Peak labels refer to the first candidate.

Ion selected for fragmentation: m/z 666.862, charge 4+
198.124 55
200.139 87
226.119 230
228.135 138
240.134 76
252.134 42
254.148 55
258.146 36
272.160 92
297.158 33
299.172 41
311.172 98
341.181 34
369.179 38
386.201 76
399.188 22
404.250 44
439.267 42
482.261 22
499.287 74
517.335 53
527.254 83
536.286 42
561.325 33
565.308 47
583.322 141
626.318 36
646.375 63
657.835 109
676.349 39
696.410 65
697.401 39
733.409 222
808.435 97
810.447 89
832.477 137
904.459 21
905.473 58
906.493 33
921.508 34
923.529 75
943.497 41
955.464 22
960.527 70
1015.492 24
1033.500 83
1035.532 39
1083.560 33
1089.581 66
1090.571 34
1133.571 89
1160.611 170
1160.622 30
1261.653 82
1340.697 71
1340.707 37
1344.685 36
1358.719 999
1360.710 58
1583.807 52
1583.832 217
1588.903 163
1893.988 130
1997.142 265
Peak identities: 404.250 y3, 517.335 y4, 646.375 y5, 733.409 y6, 832.477 y7, 960.527 y8, 1089.581 y9, 1160.611 y10, 1261.653 y11, 1358.719 y12, 1583.832 y14, 1893.988 y18, 1083.560 y21 2+, 272.160 b3, 386.201 b4, 499.287 b5, 258.146 y2-H2O, 943.497 y8-NH3, 536.286 y9-H2O 2+, 1340.707 y12-H2O, 254.148 b3-H2O, 369.179 b4-NH3, 482.261 b5-NH3, 626.318 b7-NH3, 921.508 b10-H2O, 198.124 PQ-CO internal, 200.139 LN-CO internal, 226.119 PQ internal, 228.135 LN internal, 240.134 PAA internal, 299.172 ALN internal, 311.172 PAAA internal, 399.188 PTAE internal
Match: SALNIGSKPAAAPQPTAEQVSELKEK
Confidence: 99%
Theoretical neutral mass: 2663.4130 Da; Share of listed intensity explained: 64%; Backbone bonds with an ion: 15 of 25; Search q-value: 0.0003; Protein match: UDP-N-acetylglucosamine diphosphorylase (BJF96_g807, A0A2J8F5S4); Location: 6-31; Observed mass: 2663.419 Da; Residues whose order the peaks leave open: S1-L3, G6-K8, P9-A12, P13-Q14, K24-K26

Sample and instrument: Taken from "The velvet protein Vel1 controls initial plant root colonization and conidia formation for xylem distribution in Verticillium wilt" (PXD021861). The biological material was derived from Verticillium dahliae JR2. Recorded for this sample: strain: JR2; material: mycelium; medium: potato dextrose medium; time: 72 h growth; extract: GFP-Trap affinity pull-down. Proteins were digested with trypsin. Source instrument: Q Exactive HF. The peak lists were processed by MaxQuant, which moves fragments of known charge to their 1+ m/z.